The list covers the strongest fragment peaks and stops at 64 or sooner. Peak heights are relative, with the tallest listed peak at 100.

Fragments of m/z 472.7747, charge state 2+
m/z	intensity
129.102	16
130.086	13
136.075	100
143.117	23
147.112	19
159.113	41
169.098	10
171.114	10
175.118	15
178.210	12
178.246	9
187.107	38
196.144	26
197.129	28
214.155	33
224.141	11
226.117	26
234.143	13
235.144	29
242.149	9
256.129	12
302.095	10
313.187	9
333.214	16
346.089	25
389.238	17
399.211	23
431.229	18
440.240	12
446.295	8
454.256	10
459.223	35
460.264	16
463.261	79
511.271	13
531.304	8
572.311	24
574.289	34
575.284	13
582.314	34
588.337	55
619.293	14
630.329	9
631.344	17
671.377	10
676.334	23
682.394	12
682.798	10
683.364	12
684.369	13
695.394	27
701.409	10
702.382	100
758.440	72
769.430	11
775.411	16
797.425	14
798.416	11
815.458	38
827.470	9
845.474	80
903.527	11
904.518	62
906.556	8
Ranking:
* VSGLGAALEK (confidence 0.99)
Mods: none | Chemical formula: C41H73N11O14 | Mass error: +1.1 ppm | Source protein: Uncharacterized protein (I4F81_000603, A0ACC3BJ39)
Peaks accounted for:
129.102	16	y1-H2O
130.086	13	y1-NH3
136.075	100	n/a
143.117	23	n/a
147.112	19	y1
159.113	41	a2
169.098	10	b2-H2O
171.114	10	n/a
175.118	15	n/a
178.210	12	n/a
178.246	9	n/a
187.107	38	b2
196.144	26	n/a
197.129	28	n/a
214.155	33	n/a
224.141	11	n/a
226.117	26	b3-H2O
234.143	13	n/a
235.144	29	n/a
242.149	9	internal LGA
256.129	12	n/a
302.095	10	n/a
313.187	9	internal LGAA
333.214	16	n/a
346.089	25	n/a
389.238	17	y3
399.211	23	n/a
431.229	18	n/a
440.240	12	n/a
446.295	8	n/a
454.256	10	n/a
459.223	35	n/a
460.264	16	n/a
463.261	79	n/a
511.271	13	n/a
531.304	8	y5
572.311	24	n/a
574.289	34	n/a
575.284	13	n/a
582.314	34	n/a
588.337	55	y6
619.293	14	n/a
630.329	9	n/a
631.344	17	n/a
671.377	10	n/a
676.334	23	n/a
682.394	12	n/a
682.798	10	n/a
683.364	12	n/a
684.369	13	n/a
695.394	27	n/a
701.409	10	y7
702.382	100	n/a
758.440	72	y8
769.430	11	n/a
775.411	16	n/a
797.425	14	n/a
798.416	11	n/a
815.458	38	n/a
827.470	9	y9-H2O
845.474	80	y9
903.527	11	n/a
904.518	62	n/a
906.556	8	n/a

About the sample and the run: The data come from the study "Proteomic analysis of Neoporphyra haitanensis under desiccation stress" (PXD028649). Derived from Pyropia haitanensis. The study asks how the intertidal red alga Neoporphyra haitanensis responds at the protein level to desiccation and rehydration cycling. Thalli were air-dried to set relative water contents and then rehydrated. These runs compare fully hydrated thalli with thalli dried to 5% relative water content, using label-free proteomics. Experimental condition: material: thalli; treatment: desiccation to 5% relative water content. Digested with trypsin. Setup: Orbitrap Fusion Lumos, HCD.